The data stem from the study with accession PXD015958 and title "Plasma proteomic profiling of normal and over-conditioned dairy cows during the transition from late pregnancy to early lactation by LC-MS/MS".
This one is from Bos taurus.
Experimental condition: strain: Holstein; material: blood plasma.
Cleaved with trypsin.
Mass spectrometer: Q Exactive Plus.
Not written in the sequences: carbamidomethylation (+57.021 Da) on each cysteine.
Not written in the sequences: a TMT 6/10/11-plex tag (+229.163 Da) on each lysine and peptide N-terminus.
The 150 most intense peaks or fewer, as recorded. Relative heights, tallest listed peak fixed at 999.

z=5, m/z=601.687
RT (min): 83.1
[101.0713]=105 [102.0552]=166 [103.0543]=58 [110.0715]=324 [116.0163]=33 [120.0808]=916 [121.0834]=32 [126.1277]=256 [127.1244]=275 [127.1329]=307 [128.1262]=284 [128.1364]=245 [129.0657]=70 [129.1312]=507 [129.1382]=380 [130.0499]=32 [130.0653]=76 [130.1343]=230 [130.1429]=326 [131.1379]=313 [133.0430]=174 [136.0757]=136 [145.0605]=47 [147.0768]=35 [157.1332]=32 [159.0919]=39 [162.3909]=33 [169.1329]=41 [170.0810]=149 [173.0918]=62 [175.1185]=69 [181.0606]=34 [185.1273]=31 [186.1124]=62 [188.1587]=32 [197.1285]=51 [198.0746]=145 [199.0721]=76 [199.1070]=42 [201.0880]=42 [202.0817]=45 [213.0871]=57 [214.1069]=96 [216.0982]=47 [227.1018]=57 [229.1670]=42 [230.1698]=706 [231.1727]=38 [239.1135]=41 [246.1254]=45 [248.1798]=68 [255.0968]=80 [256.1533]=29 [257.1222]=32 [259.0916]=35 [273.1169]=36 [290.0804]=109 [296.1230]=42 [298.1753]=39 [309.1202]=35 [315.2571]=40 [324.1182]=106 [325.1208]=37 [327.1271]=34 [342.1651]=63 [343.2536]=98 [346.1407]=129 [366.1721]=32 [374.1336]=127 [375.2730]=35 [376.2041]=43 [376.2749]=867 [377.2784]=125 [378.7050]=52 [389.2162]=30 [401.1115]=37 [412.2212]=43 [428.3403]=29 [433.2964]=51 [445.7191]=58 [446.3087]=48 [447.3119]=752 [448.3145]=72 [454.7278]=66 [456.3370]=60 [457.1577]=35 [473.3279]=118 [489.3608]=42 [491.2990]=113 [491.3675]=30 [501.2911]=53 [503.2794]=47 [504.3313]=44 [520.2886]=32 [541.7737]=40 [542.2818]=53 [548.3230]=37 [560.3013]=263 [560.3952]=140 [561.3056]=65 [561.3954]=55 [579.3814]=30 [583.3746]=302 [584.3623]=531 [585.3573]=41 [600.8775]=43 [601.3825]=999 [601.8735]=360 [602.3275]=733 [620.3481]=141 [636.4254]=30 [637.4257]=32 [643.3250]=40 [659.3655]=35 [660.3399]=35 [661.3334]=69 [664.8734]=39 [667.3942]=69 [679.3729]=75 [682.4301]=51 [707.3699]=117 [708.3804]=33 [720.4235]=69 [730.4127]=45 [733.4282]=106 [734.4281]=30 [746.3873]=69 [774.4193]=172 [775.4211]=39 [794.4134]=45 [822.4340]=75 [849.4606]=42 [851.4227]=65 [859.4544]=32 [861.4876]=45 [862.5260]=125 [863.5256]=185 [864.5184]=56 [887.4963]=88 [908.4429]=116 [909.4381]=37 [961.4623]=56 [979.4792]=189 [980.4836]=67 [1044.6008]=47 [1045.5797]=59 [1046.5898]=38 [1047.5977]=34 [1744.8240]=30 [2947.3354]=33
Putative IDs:
  WSGFSGGAIECETAENTEECIAK	99%
Modified residues: only the fixed ones; Theoretical neutral mass: 3003.3996 Da; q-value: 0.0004; Source protein: Serotransferrin (TF, Q29443); Location: 380-402; Organism: Bos taurus; Measured neutral mass: 3003.399 Da
Fragment annotation:
  120.0808 F immonium
  376.2749 y1
  447.3119 y2
  230.1698 tag ion
  129.1312 reporter ion
  129.1382 reporter ion
  130.1429 reporter ion
  131.1379 reporter ion
  127.1329 reporter ion
  128.1262 reporter ion
  127.1244 reporter ion
  560.3013 b3
  126.1277 reporter ion
  128.1364 reporter ion
  130.1343 reporter ion
  979.4792 b8
  133.0430 C(cam) immonium
  102.0552 E immonium
  560.3952 y3
  377.2784 y1 iso1
  707.3699 b4
  908.4429 b7
  679.3729 a4
  448.3145 y2 iso1
  720.4235 y4
  980.4836 b8 iso1
  851.4227 b6
  561.3056 b3 iso1
  961.4623 b8-H2O
  561.3954 y3 iso1
  503.2794 b2
  202.0817 internal SGG
  849.4606 y5
  159.0919 W immonium
  231.1727 tag ion iso1
  909.4381 b7 iso1
  273.1169 internal SGGA
  121.0834 F immonium iso1